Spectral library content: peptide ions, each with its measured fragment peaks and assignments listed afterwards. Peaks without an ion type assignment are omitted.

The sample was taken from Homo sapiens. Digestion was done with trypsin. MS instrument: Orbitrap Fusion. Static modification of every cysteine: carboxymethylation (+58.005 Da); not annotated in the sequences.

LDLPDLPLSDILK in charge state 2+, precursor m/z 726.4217
<peaks>
- m=147.1129 h=13 <y1>
- m=213.0880 h=37 <internal PD>
- m=229.1192 h=49 <b2>
- m=326.1748 h=33 <internal DLP>
- m=554.2853 h=17 <b5>
- m=555.8260 h=39 <y10++>
- m=785.4852 h=100 <y7>
- m=898.5785 h=18 <y8>
- m=1013.5895 h=29 <y9>
- m=1110.6488 h=76 <y10>
</peaks>
Posterior probability: 0.99

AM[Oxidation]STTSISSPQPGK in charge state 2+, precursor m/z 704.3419
<peaks>
- m=129.1027 h=21 <y1-H2O>
- m=189.0870 h=17 <internal ST>
- m=204.1358 h=24 <y2>
- m=219.0797 h=31 <b2>
- m=301.1887 h=100 <y3>
- m=526.2999 h=36 <y5>
- m=700.3647 h=50 <y7>
- m=813.4487 h=41 <y8>
- m=900.4767 h=40 <y9>
- m=1001.5369 h=46 <y10>
- m=1189.6145 h=39 <y12>
</peaks>
Posterior probability: 0.99